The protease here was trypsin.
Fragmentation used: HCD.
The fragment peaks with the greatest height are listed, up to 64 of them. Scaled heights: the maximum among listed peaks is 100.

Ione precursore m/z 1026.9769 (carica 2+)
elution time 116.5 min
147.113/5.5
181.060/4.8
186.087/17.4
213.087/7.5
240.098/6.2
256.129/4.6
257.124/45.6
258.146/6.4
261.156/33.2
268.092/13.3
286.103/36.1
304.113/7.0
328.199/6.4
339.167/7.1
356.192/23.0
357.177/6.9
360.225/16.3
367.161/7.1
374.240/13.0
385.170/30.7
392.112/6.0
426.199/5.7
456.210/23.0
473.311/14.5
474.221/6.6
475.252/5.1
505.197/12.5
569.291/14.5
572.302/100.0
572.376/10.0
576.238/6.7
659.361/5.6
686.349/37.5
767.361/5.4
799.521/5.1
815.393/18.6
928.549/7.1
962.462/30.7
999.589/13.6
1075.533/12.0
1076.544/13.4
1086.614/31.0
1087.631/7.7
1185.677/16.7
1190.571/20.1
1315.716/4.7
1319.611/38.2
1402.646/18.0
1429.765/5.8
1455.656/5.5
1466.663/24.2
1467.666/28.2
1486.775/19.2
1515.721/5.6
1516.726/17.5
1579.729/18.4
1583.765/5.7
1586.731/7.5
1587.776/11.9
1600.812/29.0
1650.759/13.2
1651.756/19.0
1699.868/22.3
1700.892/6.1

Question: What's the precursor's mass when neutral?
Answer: First m/z − 1.00728, then × 2: 2051.939 Da.

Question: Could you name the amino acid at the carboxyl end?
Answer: Lysine, i.e. K.

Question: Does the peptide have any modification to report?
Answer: Yes, modified as follows: oxidation on M7.

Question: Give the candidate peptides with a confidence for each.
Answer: ESSVALM[Oxidation]EDLFENPDVNK 99%

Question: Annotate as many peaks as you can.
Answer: 147.11 [y1 +K] | 261.16 [y2 +N] | 360.23 [y3 +V] | 475.25 [y4 +D] | 572.30 [y5 +P] | 686.35 [y6 +N] | 815.39 [y7 +E] | 962.46 [y8 +F] | 1075.53 [y9 +L] | 1190.57 [y10 +D] | 1319.61 [y11 +E] | 1466.66 [y12 +M[Oxidation]] | 1579.73 [y13 +L] | 1650.76 [y14 +A] | 304.11 [b3 +ESS] | 474.22 [b5 +VA] | 1402.65 [y12-CH4SO] | 286.10 [b3-H2O] | 385.17 [b4-H2O] | 456.21 [b5-H2O] | 569.29 [b6-H2O] | 213.09 [internal PD] | 258.15 [internal SVA] | 392.11 [internal M[Oxidation]ED] | 426.20 [internal NPDV] | 505.20 [internal LM[Oxidation]ED] | 1076.54 [y9 M+1] | 1467.67 [y12 M+1] | 1651.76 [y14 M+1]